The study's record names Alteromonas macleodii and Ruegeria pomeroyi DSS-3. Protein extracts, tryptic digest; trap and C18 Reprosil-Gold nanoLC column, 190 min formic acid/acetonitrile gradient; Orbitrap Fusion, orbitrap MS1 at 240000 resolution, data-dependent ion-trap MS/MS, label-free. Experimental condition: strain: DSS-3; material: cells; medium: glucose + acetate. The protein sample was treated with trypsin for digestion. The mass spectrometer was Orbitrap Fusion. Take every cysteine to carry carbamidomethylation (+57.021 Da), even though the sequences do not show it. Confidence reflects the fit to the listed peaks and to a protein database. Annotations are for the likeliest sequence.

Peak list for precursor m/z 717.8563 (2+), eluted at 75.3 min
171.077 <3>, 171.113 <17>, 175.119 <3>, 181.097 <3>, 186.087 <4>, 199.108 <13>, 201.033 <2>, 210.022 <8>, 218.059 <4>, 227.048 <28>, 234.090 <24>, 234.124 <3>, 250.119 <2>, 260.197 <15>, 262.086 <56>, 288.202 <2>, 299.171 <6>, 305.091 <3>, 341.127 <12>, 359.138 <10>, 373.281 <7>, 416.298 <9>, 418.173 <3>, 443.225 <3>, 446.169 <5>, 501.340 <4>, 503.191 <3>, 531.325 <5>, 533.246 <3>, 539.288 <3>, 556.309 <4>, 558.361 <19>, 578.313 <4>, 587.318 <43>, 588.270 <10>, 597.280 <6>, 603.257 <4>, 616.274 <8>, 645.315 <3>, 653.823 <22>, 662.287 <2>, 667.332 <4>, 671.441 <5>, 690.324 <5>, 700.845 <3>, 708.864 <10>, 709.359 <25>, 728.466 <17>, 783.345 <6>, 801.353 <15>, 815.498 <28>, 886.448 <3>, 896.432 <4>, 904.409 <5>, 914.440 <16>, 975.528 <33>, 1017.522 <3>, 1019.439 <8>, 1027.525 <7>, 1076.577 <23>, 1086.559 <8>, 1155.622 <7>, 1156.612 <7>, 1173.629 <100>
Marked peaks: y2 (260.197), y3 (373.281), y4 (501.340), y5 (558.361), y6 (671.441), y7 (728.466), y8 (815.498), y9 (975.528), y10 (1076.577), y11 (1173.629), y11++ (587.318), y12++ (667.332), b2 (262.086), b3 (359.138), y11-H2O (1155.622), y11-NH3 (1156.612), y11-H2O++ (578.313), b3-H2O (341.127), a2 (234.090), int GL (171.113), int PT-H2O (181.097), int GQ (186.087), int PT (199.108), int LGQ (299.171), int CSG (305.091), int CSGL (418.173), int PTCS (446.169), int PTCSG (503.191), int PTCSGL (616.274)
Putative IDs: {"TCPTCSGLGQIIK": "secure, 99%"}
PTMs: only the fixed ones
Formula: C59H103N17O20S2
Calculated monoisotopic mass: 1433.7007 Da
Precursor mass error: -1.8 ppm
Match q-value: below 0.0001
Protein match: Chaperone protein DnaJ (dnaJ, Q5LWJ5)
Measured neutral mass: 1433.698 Da